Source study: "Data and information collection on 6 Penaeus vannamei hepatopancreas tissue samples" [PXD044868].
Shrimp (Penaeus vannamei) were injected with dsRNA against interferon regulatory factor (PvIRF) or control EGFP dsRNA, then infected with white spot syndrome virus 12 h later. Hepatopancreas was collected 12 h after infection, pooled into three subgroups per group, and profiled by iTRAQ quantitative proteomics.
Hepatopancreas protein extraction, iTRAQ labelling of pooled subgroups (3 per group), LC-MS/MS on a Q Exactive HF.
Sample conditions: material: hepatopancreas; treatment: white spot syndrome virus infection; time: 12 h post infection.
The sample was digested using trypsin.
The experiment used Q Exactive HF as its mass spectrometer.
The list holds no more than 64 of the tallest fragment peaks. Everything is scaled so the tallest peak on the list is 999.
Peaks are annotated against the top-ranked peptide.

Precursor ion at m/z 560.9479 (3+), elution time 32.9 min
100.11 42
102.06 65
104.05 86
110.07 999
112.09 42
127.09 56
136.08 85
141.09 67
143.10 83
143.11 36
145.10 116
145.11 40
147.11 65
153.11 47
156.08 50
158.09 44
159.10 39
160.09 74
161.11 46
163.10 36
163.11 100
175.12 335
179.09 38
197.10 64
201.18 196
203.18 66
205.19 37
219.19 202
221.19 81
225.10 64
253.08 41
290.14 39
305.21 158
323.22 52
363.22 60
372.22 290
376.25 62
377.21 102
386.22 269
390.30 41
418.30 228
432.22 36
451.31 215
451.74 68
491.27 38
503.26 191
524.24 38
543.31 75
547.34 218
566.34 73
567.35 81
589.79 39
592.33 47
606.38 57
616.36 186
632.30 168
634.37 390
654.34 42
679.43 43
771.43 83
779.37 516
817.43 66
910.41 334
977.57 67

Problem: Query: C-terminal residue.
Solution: R, that is, arginine.

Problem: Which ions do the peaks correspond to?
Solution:
- 102.06: immonium E
- 104.05: immonium M
- 110.07: immonium H
- 112.09: immonium R-NH3
- 158.09: y1-NH3
- 175.12: y1
- 197.10: int. SH-CO
- 225.10: int. SH
- 377.21: b4-H2O^2+
- 386.22: b4^2+
- 390.30: a1
- 418.30: b1
- 432.22: y3
- 451.74: b5^2+
- 503.26: y4
- 524.24: y8^2+
- 547.34: b2
- 589.79: b7^2+
- 606.38: a3
- 616.36: b3-H2O
- 632.30: y5
- 634.37: b3
- 771.43: b4
- 779.37: y6
- 910.41: y7

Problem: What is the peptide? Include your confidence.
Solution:
#1 (itraq8)-IESHMFEAQER [0.99]

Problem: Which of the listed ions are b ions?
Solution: b1, b2, b3, b4, b5 and b7.

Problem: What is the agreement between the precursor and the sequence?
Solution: The m/z calculates to 560.9487, so the error is -1.5 ppm.